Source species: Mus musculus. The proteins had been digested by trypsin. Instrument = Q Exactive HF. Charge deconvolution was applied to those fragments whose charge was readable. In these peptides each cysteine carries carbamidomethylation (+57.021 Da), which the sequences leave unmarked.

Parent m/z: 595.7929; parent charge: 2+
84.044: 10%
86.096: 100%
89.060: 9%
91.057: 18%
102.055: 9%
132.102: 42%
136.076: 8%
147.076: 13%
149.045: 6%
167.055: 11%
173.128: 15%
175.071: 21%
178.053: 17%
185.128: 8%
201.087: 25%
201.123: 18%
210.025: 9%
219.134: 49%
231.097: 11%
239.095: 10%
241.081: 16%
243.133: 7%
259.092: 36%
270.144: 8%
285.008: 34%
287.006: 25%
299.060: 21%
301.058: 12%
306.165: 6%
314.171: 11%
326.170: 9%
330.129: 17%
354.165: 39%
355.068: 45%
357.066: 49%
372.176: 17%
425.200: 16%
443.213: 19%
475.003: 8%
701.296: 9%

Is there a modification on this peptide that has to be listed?
No modification to report.

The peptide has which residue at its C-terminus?
That is leucine or isoleucine (L/I).

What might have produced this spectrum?
EELAEELASSL (0.99)

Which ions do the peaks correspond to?
- E-H2O immonium, 84.044
- L/I immonium, 86.096
- a1, 102.055
- y1, 132.102
- int SS-CO, 147.076
- int SS, 175.071
- int LA, 185.128
- int AE, 201.087
- y2-H2O, 201.123
- y2, 219.134
- a2, 231.097
- b2-H2O, 241.081
- int EL, 243.133
- b2, 259.092
- y3, 306.165
- int ELA, 314.171
- int AEE, 330.129
- b3-H2O, 354.165
- b3, 372.176
- b4-H2O, 425.200
- b4, 443.213
- b6, 701.296

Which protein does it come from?
Myosin-11 (Myh11, O08638), residues 1711 to 1721.

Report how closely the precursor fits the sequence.
The calculated m/z is 595.7930, so the error is -0.1 ppm.